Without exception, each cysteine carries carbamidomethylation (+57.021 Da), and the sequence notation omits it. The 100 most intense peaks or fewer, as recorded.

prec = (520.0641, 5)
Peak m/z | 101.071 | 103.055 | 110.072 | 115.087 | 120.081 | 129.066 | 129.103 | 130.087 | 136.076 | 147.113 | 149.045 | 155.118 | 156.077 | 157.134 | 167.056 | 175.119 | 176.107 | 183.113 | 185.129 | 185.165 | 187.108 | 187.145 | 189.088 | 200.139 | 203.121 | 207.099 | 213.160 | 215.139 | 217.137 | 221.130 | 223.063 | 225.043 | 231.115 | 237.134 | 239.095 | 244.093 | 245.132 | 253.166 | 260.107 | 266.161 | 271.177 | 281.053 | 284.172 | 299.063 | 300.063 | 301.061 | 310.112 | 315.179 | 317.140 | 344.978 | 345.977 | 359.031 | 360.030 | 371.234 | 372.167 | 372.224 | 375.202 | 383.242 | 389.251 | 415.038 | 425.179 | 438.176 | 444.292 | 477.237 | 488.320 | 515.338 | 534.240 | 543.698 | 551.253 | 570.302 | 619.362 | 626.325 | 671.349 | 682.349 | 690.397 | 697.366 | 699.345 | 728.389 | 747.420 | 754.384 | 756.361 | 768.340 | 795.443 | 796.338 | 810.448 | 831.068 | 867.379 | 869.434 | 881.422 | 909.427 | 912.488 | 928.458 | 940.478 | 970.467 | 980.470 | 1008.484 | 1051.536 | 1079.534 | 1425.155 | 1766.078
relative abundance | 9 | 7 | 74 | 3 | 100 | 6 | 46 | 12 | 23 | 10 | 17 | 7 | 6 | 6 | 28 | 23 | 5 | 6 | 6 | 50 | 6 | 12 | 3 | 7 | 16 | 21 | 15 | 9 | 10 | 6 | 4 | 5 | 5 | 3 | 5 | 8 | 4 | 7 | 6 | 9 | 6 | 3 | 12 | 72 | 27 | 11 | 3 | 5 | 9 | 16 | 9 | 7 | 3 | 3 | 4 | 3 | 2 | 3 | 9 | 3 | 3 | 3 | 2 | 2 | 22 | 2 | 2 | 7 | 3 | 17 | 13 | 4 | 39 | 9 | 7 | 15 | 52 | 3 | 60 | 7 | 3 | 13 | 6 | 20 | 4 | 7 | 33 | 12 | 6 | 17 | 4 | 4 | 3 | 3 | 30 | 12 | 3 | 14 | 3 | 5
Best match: VIAYHETGHALVSTFTDGADQVHK
Estimated confidence: 0.90
Modifications: none
Formula: C115H174N32O37
Monoisotopic mass: 2595.2718 Da
Error: +4.8 ppm
Cleavages seen: 10 of 23
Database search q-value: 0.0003
Neutral mass: 2595.284 Da
Explained peaks: 120.081 -> imm F, 110.072 -> imm H, 185.165 -> a2, 129.103 -> y1-H2O, 136.076 -> imm Y, 213.160 -> b2, 697.366 -> y6, 1079.534 -> b10, 284.172 -> y2, 130.087 -> y1-NH3, 1008.484 -> b9, 147.113 -> y1, 101.071 -> imm Q, 266.161 -> y2-H2O, 244.093 -> internal DGA, 754.384 -> y7, 626.325 -> y5, 372.167 -> internal AYH, 383.242 -> y3, 1051.536 -> a10, 425.179 -> internal HETG, 970.467 -> y9
Likely co-fragmented peptide: LREGNEIGAMVTLR/3 at m/z 520.28, with 175.119 -> y1, 389.251 -> y3, 488.320 -> y4, 570.302 -> b5, 619.362 -> y5, 690.397 -> y6, 699.345 -> b6, 747.420 -> y7

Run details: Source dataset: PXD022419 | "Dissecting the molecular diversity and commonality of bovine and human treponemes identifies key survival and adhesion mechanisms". Proteolysis: trypsin. MS/MS acquired on Q Exactive.